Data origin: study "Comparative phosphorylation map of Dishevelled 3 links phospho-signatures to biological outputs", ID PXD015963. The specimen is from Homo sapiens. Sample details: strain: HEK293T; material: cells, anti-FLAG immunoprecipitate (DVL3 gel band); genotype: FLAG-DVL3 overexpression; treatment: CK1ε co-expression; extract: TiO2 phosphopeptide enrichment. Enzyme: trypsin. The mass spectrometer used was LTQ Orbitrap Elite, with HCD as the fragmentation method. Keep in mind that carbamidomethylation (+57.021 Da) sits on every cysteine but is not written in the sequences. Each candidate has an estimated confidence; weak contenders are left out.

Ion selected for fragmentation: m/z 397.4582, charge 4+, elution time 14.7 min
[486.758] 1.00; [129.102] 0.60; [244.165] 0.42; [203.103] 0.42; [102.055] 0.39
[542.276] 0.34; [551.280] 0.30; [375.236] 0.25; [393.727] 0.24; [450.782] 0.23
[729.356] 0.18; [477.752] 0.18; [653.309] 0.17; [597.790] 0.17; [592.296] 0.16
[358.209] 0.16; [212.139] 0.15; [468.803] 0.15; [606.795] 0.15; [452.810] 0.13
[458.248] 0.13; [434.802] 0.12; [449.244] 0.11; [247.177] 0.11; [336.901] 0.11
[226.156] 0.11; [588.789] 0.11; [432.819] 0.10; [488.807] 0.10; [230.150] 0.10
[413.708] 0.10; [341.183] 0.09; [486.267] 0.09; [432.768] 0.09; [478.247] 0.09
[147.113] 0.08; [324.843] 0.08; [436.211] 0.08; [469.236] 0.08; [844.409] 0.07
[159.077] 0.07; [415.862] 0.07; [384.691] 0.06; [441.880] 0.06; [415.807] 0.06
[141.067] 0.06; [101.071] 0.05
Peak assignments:
147.113,y1
244.165,y2
393.727,y6²⁺
458.248,y7²⁺
486.758,y8²⁺
324.843,y8³⁺
551.280,y9²⁺
230.150,b2
358.209,b3
486.267,b4
129.102,y1-H2O
226.156,y2-H2O
449.244,y7-H2O²⁺
477.752,y8-H2O²⁺
478.247,y8-NH3²⁺
542.276,y9-H2O²⁺
606.795,y10-NH3²⁺
212.139,b2-H2O
341.183,b3-NH3
469.236,b4-NH3
101.071,Q immonium
102.055,E immonium
Likeliest peptide: KTQQEGEEREKPK [99%]
Molecular formula: C65H111N21O25
Share of listed intensity explained: 60%
Protein: Nucleolar protein 14 (NOP14, P78316)
Taxon: Homo sapiens
Observed mass: 1585.804 Da
Order not shown by the fragments: K1-T2, E8-K11